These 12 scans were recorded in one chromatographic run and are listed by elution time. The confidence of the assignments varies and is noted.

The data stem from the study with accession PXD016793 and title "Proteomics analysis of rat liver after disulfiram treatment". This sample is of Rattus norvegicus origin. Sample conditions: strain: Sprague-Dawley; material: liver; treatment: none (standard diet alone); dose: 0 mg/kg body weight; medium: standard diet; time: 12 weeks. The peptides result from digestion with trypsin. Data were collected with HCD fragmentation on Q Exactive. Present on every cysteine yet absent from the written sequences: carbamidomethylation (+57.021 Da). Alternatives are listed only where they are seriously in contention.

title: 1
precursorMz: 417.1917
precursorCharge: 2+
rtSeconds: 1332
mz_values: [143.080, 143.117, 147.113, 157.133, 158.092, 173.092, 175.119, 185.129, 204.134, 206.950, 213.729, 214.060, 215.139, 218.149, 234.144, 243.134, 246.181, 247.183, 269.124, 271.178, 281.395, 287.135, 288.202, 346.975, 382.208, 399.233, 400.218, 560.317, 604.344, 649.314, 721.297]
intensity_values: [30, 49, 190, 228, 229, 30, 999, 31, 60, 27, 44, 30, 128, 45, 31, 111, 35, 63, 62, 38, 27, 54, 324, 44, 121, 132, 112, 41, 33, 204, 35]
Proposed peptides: unassigned
Precursor neutral mass: 832.369 Da

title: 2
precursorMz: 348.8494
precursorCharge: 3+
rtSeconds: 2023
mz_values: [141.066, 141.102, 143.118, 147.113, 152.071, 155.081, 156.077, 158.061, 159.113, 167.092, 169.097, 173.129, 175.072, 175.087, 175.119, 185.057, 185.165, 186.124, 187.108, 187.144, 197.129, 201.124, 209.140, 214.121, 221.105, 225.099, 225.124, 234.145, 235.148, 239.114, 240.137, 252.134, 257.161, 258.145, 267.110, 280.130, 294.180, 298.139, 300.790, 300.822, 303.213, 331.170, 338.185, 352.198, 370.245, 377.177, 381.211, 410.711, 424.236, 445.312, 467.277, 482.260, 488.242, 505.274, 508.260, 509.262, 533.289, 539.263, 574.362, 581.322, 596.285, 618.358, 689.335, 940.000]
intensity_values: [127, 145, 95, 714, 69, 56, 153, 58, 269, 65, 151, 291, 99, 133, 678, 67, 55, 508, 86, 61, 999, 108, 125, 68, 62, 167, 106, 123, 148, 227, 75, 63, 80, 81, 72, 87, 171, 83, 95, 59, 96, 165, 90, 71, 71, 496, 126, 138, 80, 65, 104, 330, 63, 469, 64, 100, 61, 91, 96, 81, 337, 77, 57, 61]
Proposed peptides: unidentified
Precursor neutral mass: 1043.526 Da

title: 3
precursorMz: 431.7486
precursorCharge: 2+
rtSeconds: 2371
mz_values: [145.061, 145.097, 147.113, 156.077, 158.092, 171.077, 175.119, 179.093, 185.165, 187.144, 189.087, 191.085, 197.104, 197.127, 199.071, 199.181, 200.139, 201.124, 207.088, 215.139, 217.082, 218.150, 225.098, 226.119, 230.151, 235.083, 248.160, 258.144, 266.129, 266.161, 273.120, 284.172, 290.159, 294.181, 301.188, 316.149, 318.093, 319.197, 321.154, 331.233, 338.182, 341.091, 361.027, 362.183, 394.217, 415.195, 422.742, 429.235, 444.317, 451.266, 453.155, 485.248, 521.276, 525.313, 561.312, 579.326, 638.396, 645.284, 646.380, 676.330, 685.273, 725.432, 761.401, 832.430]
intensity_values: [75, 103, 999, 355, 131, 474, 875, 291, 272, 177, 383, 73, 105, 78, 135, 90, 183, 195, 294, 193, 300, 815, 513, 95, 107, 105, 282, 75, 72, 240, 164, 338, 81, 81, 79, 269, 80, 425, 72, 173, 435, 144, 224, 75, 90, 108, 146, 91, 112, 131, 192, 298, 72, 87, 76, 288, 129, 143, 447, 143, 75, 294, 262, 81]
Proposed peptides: unassigned
Precursor neutral mass: 861.483 Da

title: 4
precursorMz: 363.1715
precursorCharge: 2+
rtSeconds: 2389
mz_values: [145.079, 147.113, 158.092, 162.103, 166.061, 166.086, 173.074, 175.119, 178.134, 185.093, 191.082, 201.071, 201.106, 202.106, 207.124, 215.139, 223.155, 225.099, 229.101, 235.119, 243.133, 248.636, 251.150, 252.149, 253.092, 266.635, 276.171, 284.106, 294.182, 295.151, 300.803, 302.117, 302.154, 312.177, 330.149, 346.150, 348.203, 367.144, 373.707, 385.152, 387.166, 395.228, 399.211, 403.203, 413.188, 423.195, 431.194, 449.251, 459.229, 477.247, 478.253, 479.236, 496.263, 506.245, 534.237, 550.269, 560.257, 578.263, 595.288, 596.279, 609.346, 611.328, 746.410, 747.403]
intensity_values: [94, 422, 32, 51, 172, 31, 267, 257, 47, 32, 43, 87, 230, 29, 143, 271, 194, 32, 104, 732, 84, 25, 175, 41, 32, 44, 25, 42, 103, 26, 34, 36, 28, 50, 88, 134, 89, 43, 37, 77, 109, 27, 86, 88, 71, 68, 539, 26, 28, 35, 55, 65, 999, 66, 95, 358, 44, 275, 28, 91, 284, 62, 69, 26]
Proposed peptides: not identified
Precursor neutral mass: 724.328 Da

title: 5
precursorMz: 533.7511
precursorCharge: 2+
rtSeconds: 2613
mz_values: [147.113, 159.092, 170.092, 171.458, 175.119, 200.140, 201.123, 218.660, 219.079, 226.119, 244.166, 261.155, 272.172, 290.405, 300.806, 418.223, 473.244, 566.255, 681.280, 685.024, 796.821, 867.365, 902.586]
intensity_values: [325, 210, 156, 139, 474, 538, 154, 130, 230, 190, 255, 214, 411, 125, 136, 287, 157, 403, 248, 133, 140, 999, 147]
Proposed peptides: unassigned
Precursor neutral mass: 1065.488 Da

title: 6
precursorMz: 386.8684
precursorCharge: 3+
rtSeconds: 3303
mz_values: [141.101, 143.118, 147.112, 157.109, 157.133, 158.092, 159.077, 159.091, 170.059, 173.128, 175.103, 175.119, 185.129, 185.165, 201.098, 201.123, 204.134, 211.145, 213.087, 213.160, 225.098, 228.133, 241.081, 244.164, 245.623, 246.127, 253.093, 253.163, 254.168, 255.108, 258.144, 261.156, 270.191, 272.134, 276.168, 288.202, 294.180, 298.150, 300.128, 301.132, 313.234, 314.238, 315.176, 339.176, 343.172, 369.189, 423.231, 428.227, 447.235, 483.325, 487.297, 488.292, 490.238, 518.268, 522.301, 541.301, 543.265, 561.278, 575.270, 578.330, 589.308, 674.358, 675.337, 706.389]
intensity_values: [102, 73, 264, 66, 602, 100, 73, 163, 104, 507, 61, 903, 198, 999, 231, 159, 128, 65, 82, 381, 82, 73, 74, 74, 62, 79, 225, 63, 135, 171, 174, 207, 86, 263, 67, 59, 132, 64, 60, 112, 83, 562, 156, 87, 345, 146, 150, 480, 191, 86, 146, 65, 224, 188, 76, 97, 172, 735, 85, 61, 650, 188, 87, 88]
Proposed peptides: no peptide assigned
Precursor neutral mass: 1157.583 Da

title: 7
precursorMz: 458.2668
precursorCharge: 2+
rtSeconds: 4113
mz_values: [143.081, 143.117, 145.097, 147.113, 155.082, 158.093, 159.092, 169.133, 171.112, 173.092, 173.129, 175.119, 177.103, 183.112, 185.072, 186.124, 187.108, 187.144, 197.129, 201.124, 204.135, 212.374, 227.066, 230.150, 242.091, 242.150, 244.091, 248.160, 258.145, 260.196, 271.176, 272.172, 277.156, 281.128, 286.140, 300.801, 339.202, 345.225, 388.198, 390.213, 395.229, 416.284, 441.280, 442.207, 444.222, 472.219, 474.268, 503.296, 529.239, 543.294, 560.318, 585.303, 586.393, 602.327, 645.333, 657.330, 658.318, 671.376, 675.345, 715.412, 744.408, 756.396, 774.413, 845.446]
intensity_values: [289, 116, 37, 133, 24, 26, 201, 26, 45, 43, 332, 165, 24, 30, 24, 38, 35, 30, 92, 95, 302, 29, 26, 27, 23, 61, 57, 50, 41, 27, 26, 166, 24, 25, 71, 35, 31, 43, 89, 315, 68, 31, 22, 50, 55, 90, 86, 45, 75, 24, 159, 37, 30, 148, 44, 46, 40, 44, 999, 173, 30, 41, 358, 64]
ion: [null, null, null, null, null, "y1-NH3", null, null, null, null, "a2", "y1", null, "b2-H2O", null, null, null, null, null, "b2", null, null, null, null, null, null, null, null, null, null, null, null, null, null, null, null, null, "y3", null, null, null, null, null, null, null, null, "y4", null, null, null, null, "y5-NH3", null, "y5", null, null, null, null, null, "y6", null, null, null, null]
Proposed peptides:
#1 SIIQEVAR (confidence 0.85)
#2 anything else (confidence 0.15)
Theoretical neutral mass: 914.5185 Da
Bond coverage: 5 of 7
Precursor neutral mass: 914.519 Da
Apparently also in the isolation window: AAVNGLWGK (2+), giving 143.081 (b2), 147.113 (y1), 204.135 (y2), 242.150 (b3), 390.213 (y3), 503.296 (y4), 560.318 (y5)

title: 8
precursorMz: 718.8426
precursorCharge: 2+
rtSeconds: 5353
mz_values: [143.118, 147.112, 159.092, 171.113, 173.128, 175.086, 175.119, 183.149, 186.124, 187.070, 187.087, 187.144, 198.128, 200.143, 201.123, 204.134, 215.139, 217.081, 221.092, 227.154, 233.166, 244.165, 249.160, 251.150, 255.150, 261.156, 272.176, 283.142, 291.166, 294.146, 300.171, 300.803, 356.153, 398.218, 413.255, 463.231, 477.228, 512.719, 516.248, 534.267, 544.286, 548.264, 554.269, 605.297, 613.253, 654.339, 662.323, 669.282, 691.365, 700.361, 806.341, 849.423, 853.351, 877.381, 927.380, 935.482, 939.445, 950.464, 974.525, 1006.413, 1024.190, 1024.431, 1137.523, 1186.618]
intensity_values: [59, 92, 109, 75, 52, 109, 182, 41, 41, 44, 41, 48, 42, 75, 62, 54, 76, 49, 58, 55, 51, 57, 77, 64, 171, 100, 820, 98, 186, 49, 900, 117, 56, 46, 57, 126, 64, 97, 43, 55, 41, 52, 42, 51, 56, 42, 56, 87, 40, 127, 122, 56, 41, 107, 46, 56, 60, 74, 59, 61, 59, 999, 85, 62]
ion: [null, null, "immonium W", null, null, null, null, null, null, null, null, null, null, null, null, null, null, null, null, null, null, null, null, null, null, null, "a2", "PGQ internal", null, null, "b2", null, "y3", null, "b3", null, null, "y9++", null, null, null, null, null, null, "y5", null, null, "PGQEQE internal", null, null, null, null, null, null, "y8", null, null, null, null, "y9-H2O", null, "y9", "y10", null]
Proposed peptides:
#1 WLIPGQEQEHAE (confidence 0.70)
#2 anything else (confidence 0.30)
Precursor neutral mass: 1435.671 Da

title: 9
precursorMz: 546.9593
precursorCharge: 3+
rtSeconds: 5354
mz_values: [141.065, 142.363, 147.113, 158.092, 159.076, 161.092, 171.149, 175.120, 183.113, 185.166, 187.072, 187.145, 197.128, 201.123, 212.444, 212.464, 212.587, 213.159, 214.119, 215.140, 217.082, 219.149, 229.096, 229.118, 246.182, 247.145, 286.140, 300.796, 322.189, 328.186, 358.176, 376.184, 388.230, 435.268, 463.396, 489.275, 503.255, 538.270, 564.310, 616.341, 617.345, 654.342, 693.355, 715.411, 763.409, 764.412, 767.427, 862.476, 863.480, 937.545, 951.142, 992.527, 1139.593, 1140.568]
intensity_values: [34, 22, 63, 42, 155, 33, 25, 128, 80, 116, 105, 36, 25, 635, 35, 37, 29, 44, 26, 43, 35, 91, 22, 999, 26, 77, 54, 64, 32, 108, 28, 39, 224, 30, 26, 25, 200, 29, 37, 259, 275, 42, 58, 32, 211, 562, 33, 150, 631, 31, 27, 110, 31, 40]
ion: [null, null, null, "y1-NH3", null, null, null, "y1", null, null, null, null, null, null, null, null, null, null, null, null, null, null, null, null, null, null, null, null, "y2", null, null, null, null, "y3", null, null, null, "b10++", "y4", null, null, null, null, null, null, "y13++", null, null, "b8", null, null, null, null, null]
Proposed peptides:
#1 [-17.0265]-QAEKRLPGPDELFR (confidence 0.60)
#2 anything else (confidence 0.40)
Precursor neutral mass: 1637.856 Da
Apparently also in the isolation window: VEVFLDGGVR (2+), giving 229.118 (b2), 328.186 (b3), 388.230 (y4), 503.255 (y5), 616.341 (y6), 763.409 (y7), 862.476 (y8)

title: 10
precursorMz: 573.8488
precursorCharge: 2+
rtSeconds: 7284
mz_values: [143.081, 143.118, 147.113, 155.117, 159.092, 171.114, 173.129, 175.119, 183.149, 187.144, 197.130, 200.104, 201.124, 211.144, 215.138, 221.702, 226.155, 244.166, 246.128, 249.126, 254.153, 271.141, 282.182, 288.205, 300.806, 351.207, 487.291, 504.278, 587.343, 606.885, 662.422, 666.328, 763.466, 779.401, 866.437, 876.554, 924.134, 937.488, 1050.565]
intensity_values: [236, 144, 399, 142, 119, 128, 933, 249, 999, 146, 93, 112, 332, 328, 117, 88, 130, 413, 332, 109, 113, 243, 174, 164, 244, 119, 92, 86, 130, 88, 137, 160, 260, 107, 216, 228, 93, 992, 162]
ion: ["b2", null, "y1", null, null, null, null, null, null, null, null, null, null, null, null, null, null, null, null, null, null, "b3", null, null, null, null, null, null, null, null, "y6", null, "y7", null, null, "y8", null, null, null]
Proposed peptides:
#1 AAQLTAFALLK (confidence 0.90)
Theoretical neutral mass: 1145.6808 Da
Bond coverage: 5 of 10
Precursor neutral mass: 1145.683 Da

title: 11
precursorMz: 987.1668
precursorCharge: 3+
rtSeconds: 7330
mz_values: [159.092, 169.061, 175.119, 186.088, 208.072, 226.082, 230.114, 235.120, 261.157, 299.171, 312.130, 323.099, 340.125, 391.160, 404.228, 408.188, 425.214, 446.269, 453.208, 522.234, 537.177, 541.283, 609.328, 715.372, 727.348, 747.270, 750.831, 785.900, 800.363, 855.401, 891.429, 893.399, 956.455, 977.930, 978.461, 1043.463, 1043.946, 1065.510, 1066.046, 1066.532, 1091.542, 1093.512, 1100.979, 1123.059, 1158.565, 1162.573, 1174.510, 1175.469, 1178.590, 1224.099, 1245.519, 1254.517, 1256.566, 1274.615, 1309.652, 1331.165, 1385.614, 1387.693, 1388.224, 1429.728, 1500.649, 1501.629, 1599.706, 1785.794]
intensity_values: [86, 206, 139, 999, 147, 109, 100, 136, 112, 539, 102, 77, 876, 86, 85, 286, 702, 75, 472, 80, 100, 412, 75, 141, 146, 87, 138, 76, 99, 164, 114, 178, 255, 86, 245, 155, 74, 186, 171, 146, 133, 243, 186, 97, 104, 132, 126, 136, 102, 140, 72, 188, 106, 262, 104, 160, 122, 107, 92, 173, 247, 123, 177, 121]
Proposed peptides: no reliable match
Precursor neutral mass: 2958.479 Da
Some peaks fit a peptide that may have been co-isolated: GHSHFVSDVVISSDGQFALSGSWDGTLR (3+), giving 175.119 (y1), 446.269 (y4), 891.429 (y8), 978.461 (y9), 1065.510 (b10), 1091.542 (y10), 1178.590 (b11), 1309.652 (y12)

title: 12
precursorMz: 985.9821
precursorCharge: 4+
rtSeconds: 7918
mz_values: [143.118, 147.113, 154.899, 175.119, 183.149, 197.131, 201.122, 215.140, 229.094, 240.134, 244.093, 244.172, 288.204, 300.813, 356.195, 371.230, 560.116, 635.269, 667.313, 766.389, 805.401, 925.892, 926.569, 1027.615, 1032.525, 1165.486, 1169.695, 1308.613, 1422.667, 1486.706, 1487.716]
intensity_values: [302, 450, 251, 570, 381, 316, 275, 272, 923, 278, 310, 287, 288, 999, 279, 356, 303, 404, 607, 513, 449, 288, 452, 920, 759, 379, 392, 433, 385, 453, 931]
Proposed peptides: unassigned
Precursor neutral mass: 3939.899 Da